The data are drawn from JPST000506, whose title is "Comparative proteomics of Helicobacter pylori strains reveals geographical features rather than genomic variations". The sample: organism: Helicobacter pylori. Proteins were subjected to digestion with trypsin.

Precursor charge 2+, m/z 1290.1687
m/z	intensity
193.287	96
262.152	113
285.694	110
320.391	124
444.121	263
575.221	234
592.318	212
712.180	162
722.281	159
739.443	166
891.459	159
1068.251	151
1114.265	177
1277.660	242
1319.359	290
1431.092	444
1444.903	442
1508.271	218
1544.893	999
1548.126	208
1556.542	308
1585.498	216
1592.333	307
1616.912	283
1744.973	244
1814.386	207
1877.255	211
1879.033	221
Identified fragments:
- y7, 739.443
- y14, 1544.893
- y16 +EA, 1744.973
- b5, 575.221
- b6 +F, 722.281
- b4-H2O, 444.121
- int. PVFFT, 592.318
Best hit: EGC(cam)DLFIEAPVFFTTIALGHTIK
P(correct): 60%